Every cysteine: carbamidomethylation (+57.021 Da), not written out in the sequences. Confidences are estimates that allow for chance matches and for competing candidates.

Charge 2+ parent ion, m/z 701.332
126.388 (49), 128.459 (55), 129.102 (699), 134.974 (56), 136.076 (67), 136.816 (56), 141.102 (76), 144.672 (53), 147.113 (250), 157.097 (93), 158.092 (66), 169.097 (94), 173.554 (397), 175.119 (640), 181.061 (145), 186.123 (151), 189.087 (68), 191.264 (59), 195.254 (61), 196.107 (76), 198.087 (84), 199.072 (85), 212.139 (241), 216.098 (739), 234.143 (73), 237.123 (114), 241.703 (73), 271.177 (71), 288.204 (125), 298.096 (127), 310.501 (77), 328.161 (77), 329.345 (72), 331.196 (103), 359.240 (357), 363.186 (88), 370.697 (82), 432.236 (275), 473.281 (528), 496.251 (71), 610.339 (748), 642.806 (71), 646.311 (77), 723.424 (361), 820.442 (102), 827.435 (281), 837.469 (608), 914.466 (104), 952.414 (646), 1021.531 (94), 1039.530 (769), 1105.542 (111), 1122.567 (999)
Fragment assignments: y1 +R 175.119; y2 +I 288.204; y3 +A 359.240; y4 +N 473.281; y5 +H 610.339; y6 +L 723.424; y7 +N 837.469; y9 +SD 1039.530; b2 +SQ 216.098; y1-NH3 158.092; y2-NH3 271.177; y7-NH3 820.442; y10-CH4SO 1122.567; b2-H2O 198.087; b2-NH3 199.072
Interpretation: SQM[Oxidation]SDNLHNAIR
Reliability: almost certain
Other candidates: none close
Formula: C55H92N20O21S; Calculated mass: 1400.6467 Da; Cleavages seen: 9 of 11; Order taken from the database: S1-Q2, S4-D5

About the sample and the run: Cleaved with trypsin. Data acquired on Orbitrap Fusion.